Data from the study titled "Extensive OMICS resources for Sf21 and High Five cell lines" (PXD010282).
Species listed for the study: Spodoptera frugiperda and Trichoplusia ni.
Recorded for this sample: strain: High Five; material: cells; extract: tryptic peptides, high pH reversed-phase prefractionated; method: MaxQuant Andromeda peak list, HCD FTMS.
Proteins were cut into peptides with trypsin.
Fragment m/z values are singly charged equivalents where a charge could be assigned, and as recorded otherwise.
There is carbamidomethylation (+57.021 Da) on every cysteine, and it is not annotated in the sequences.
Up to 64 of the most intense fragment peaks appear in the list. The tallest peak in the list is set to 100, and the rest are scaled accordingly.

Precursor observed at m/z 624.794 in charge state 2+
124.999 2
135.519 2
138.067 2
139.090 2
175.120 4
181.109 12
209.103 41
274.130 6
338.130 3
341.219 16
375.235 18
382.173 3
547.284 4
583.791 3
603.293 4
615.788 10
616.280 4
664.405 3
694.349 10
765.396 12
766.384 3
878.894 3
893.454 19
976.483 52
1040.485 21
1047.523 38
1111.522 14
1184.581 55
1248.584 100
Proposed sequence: HAM(+15.99)QAFGDSLR - very strong, 99%
Mods: oxidation on M3
Calculated mass: 1247.5717 Da
Share of listed intensity explained: 78%
Bond coverage: 8 of 10
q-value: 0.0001
Order not fixed by the main ion series: G7-D8, S9-L10
Fragment assignments:
y1 175.120
y3 375.235
y5 547.284
y6 694.349
y7 765.396
y8 893.454
y9 1040.485
y10 1111.522
b2 209.103
y9-64 976.483
y10-64 1047.523
b3-18 338.130
a2 181.109
precursor-18^2 615.788
precursor-17^2 616.280
precursor 1248.584